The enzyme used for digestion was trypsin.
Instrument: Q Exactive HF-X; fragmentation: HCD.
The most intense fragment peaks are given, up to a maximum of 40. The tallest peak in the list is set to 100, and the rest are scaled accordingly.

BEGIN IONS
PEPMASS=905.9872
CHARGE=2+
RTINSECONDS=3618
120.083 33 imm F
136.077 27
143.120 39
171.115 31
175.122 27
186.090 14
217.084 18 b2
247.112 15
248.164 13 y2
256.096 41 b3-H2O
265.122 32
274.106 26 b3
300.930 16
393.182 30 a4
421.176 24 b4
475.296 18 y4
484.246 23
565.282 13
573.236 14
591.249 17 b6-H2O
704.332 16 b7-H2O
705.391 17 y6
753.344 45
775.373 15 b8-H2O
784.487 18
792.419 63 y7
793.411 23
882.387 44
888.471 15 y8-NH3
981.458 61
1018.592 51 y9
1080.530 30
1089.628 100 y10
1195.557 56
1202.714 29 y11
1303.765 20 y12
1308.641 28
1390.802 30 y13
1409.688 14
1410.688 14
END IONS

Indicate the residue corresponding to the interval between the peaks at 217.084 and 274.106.
Peak-to-peak difference 57.022; matches glycine (G), residue mass 57.021.

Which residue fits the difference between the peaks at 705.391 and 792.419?
Gap 87.028: serine (S), residue mass 87.032.

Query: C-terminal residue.
The residue is lysine (K).

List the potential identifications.
DTGFSTIAILSTENLTK - secure
Further peaks fit a co-eluting peptide: GIETTLDVVEGMQFDR/2 at m/z 905.45, with b2 171.115, y1 175.122, y4 565.282, y6 753.344, y7 882.387, y8 981.458, y9 1080.530, y10 1195.557, y11 1308.641, y12 1409.688